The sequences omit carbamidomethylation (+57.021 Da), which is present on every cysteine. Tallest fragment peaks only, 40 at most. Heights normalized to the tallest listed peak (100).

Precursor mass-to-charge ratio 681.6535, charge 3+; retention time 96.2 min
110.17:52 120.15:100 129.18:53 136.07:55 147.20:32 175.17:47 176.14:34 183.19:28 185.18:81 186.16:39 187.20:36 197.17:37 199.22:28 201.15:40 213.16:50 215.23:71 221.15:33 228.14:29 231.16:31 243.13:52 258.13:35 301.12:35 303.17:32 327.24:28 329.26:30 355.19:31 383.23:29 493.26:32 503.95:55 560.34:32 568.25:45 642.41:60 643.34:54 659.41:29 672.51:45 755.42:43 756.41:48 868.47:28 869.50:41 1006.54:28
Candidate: NIVLCCAAGM(+15.99)STSM(+15.99)LVQR
Confidence: about even, 60%
Lower-ranked matches: none found
Measured neutral mass: 2041.939 Da
Peaks accounted for: 175.17 y_1 | 228.14 b_2 | 303.17 y_2 | 327.24 b_3 | 642.41 y_12^2

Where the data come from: For digestion, trypsin was used. Acquired on Orbitrap Fusion Lumos. Fragment tolerance: 0.5 m/z.